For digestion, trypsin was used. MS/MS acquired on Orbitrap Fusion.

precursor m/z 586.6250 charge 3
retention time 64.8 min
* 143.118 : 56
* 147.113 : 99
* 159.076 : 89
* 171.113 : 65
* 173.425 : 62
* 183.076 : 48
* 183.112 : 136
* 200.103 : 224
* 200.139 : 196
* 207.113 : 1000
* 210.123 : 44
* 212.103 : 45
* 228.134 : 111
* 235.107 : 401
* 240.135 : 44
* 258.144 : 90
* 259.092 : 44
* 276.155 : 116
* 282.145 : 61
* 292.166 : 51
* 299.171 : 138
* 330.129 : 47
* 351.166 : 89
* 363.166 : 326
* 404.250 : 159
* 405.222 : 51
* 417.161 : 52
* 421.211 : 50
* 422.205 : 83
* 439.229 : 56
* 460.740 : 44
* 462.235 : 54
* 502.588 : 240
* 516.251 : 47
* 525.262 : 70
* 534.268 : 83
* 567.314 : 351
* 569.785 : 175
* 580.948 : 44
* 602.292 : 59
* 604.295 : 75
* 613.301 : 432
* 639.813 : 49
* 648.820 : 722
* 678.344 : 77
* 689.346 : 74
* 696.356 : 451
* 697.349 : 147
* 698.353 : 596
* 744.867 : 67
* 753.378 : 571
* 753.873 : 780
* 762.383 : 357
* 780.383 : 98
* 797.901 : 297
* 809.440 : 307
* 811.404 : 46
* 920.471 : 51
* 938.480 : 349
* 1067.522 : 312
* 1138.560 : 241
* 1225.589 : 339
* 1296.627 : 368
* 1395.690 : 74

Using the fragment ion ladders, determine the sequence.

From precursor m/z 586.6250 and charge 3+, the neutral mass comes to 1756.853 Da.

In the y series, reading runs from the C-terminus and begins at water plus a proton (19.018):
y1 147.113: +128.095 = K
y2 276.155: +129.042 = E
y3 404.250: +128.095 = K
y4 567.314: +163.064 = Y
y5 696.356: +129.042 = E
y6 809.440: +113.084 = L/I
y7 938.480: +129.040 = E
y8 1067.522: +129.042 = E
y9 1138.560: +71.038 = A
y10 1225.589: +87.029 = S
y11 1296.627: +71.038 = A
y12 1395.690: +99.063 = V
Spacing between the final y ion and MH+: 362.17 = residues not identified by this step

b ions: N-terminus first, starting mass one proton (1.007):
b2 235.107: +234.100 = a gap that fits A + Y, or F + S, or H + P (order open)
b3 363.166: +128.059 = Q
b4 462.235: +99.069 = V

Partial sequence: <234.100>QVASAEELEYKEK. L = Leu or Ile.

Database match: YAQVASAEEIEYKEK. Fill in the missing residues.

234.100 = YA (calculated 234.100)
Its calculated mass is 1756.852 Da, and the precursor gives 1756.853.

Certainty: 0.99
Peak labels: {"143.118": "internal VA-CO", "147.113": "y1", "159.076": "internal AS", "171.113": "internal VA", "200.103": "internal AQ", "200.139": "internal QV-CO", "207.113": "a2", "228.134": "internal QV", "235.107": "b2", "258.144": "y2-H2O", "259.092": "internal EE", "276.155": "y2", "292.166": "internal YK", "299.171": "internal AQV", "330.129": "internal AEE", "363.166": "b3", "404.250": "y3", "405.222": "y6 2+", "417.161": "internal SAEE", "421.211": "internal EYK", "460.740": "y7-H2O 2+", "462.235": "b4", "525.262": "y8-H2O 2+", "534.268": "y8 2+", "567.314": "y4", "569.785": "y9 2+", "580.948": "parent-NH3 3+", "602.292": "b6-H2O", "604.295": "y10-H2O 2+", "613.301": "y10 2+", "639.813": "y11-H2O 2+", "648.820": "y11 2+", "678.344": "y5-H2O", "689.346": "y12-H2O 2+", "696.356": "y5", "698.353": "y12 2+", "753.378": "y13-H2O 2+", "753.873": "y13-NH3 2+", "762.383": "y13 2+", "797.901": "y14 2+", "809.440": "y6", "920.471": "y7-H2O", "938.480": "y7", "1067.522": "y8", "1138.560": "y9", "1225.589": "y10", "1296.627": "y11", "1395.690": "y12"}